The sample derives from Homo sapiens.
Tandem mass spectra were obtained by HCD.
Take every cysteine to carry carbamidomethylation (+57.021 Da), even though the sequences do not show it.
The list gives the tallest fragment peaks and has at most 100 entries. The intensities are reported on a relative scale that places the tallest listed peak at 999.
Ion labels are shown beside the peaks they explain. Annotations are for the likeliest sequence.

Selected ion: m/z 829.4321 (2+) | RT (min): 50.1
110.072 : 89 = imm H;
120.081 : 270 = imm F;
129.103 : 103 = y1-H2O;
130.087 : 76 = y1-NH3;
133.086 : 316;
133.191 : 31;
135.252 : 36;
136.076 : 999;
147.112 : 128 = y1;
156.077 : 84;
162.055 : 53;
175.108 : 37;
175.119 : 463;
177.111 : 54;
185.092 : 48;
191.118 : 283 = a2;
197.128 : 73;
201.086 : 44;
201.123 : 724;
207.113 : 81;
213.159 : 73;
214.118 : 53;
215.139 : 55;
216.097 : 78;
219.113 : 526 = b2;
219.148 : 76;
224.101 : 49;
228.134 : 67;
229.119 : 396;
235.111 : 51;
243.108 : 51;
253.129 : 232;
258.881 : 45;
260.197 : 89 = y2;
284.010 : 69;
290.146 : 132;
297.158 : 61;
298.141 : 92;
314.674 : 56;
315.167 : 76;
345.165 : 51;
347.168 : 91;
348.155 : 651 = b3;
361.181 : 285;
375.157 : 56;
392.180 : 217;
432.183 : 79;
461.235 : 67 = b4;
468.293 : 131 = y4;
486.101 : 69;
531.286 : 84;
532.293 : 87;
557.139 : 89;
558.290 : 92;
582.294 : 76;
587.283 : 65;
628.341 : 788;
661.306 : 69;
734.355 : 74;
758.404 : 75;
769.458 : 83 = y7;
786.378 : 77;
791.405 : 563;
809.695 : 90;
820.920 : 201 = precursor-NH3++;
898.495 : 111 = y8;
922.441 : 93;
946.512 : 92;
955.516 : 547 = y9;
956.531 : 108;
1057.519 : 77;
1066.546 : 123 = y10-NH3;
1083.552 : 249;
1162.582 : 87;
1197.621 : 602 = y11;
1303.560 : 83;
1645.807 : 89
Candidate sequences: {"FAQ(+0.98)INQGESITHALK": "confident"}
Monoisotopic mass: 1656.8471 Da
Backbone bonds with an ion: 9 of 14
Protein's organism: Homo sapiens
Order not fixed by the main ion series: F1-A2, N5-Q6, S9-T11, H12-A13